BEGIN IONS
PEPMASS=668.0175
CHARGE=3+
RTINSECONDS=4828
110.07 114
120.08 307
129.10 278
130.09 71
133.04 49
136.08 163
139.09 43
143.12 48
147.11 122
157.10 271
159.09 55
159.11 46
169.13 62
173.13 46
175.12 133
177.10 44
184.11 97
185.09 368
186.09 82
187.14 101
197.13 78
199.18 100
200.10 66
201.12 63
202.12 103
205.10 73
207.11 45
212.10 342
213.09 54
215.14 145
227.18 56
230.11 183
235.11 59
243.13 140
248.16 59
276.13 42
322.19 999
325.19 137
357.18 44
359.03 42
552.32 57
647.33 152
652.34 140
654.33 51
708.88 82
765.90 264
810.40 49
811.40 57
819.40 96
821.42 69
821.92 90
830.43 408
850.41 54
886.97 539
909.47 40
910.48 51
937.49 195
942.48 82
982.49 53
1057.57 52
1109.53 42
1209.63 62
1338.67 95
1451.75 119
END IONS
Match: [Carbamidomethyl]-ATLENITNLRPVGEDFR
Certainty: 80%
What each peak is:
| m/z | ion |
|---|---|
| 120.08 | immonium F |
| 129.10 | internal VG-CO |
| 157.10 | internal VG |
| 169.13 | internal PV-CO |
| 175.12 | y1 |
| 187.14 | internal TL-CO |
| 197.13 | internal PV |
| 202.12 | a2 |
| 212.10 | b2-H2O |
| 215.14 | internal TL |
| 230.11 | b2 |
| 243.13 | internal LE |
| 322.19 | y2 |
| 325.19 | b3-H2O |
| 652.34 | y11(2+) |
| 708.88 | y12(2+) |
| 765.90 | y13(2+) |
| 819.40 | y7 |
| 821.42 | y14-H2O(2+) |
| 821.92 | y14-NH3(2+) |
| 830.43 | y14(2+) |
| 886.97 | y15(2+) |
| 937.49 | y16(2+) |

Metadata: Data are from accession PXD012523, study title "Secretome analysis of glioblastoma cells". The specimen is from Homo sapiens. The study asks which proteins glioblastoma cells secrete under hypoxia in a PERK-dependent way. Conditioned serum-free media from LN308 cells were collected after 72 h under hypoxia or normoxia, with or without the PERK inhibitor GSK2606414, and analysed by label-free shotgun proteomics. The sample: strain: LN308 glioblastoma cell line; material: conditioned medium (secretome); medium: serum-free DMEM; extract: ethanol-precipitated proteins, tryptic digest. The sample was digested using trypsin. Fragmentation by HCD; spectra measured on Q Exactive.